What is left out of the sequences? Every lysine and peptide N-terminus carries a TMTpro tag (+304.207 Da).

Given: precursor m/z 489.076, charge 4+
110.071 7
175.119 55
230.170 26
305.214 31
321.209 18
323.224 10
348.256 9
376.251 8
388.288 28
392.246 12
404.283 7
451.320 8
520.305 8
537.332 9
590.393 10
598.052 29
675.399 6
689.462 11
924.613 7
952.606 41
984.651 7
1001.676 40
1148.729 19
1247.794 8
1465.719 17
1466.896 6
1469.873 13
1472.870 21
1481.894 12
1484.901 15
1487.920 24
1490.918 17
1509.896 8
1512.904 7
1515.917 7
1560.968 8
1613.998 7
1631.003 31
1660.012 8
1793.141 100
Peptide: SQKPVVVKR
Est. probability: 0.99
Modified residues: only the fixed ones; Calculated mass: 1952.2717 Da; Bonds covered: 6 of 8; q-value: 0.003; Measured neutral mass: 1952.275 Da
Annotated peaks:
- y1 +R, 175.119
- y6, 1001.676
- b1 +S, 392.246
- b2 +Q, 520.305
- b3 +K, 952.606
- b5 +PV, 1148.729
- b6 +V, 1247.794
- y2-NH3, 590.393
- y3-NH3, 689.462
- y6-NH3, 984.651
- a3, 924.613
- intact tag, 305.214

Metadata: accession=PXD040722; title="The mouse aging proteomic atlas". The material is from Mus musculus. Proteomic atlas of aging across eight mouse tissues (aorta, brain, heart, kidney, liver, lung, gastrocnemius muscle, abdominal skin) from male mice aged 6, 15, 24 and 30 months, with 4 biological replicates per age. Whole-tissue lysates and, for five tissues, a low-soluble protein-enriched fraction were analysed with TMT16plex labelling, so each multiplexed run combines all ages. Sample conditions: strain: C57BL/6J; genotype: wild type; mixed in run: ages 6, 15, 24 and 30 months. The enzyme used for digestion was trypsin. Measurements were performed with Orbitrap Fusion Lumos as the instrument.